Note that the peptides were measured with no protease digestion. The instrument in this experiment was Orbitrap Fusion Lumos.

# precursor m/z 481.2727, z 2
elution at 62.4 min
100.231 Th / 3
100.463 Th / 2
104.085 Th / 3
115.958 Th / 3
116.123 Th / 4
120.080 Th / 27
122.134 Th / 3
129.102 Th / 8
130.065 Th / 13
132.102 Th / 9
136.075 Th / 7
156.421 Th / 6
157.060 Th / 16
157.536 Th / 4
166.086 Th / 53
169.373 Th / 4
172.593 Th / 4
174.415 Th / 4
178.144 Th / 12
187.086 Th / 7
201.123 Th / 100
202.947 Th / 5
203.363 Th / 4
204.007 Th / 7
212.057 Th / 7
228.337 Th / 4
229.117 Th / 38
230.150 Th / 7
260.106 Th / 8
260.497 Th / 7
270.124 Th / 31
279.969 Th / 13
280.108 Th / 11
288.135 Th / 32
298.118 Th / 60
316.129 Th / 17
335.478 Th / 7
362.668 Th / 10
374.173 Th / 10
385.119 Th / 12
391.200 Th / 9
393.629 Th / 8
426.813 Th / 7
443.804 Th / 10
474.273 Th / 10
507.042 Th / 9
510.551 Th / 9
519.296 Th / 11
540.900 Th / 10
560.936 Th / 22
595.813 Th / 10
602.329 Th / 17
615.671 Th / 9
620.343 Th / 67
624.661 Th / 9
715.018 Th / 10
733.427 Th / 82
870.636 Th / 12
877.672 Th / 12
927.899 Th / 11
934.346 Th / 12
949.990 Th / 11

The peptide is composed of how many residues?
Its length is 8 residues.

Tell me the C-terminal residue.
Leucine or isoleucine (L/I).

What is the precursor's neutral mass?
Evaluating 2 × (m/z − 1.00728) gives 960.531 Da.

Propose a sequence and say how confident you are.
{"DLITKMQL": 0.99}

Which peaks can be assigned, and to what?
132.102 is y1 | 201.123 is a2 | 229.117 is b2 | 374.173 is y3-NH3 | 391.200 is y3 | 474.273 is internal-ITKM | 519.296 is y4 | 602.329 is y5-H2O | 620.343 is y5 | 733.427 is y6

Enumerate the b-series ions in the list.
b2.

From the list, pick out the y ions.
y1, y3, y4, y5 and y6.

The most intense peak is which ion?
mz=201.123; ion=a2; description=the first 2 residues (DL), charge 1+, minus CO